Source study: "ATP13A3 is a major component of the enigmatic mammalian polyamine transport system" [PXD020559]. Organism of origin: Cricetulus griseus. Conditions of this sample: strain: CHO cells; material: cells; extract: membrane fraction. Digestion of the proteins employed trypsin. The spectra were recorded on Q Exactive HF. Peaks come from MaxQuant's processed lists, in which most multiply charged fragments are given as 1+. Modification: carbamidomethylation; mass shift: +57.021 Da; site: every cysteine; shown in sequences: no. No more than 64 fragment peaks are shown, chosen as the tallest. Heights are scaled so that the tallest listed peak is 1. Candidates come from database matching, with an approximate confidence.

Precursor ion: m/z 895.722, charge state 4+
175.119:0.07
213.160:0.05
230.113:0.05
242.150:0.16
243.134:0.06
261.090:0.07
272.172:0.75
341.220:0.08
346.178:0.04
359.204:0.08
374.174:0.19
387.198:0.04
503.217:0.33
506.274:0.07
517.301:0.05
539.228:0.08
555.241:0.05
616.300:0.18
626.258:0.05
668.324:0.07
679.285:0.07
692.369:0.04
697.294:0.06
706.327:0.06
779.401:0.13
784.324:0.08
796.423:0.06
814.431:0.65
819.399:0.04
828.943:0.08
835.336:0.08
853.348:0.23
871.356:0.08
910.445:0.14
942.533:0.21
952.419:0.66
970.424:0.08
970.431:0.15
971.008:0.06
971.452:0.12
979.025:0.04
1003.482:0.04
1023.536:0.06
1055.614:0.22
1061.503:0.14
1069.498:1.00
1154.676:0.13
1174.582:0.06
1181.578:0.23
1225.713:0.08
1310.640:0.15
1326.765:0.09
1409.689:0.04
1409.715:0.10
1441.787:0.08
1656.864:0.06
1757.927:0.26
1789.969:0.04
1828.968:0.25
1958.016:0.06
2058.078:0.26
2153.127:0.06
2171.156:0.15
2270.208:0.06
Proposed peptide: [Acetyl]-MDLHSASSVVLQVLTQATSQDTAVLKPAEEQLK
Assignment confidence: firm
Elemental formula: C154H259N41O54S | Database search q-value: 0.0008 | Neutral mass: 3578.859 Da | Order not fixed by the main ion series: M1-H4, L11-Q12, S19-Q20, P27-E29, E30-K33
Ion assignments: 213.16 [internal VL], 230.11 [internal TQ], 242.15 [internal LQ], 261.09 [a2], 341.22 [internal VLQ], 374.17 [a3], 517.30 [y4], 539.23 [b4], 555.24 [internal PAEEQ], 626.26 [b5], 668.32 [internal PAEEQL], 679.29 [b6-H2O], 697.29 [b6], 784.32 [b7], 796.42 [y7-H2O], 814.43 [y7], 828.94 [y15 2+], 853.35 [b8-H2O], 871.36 [b8], 942.53 [y8], 952.42 [b9-H2O], 970.43 [b9], 979.03 [y18 2+], 1055.61 [y9], 1069.50 [b10], 1154.68 [y10], 1225.71 [y11], 1310.64 [b12], 1326.77 [y12], 1409.72 [b13], 1441.79 [y13], 1656.86 [y15], 1757.93 [y16], 1828.97 [y17], 2058.08 [y19], 2153.13 [y20-H2O], 2171.16 [y20], 2270.21 [y21]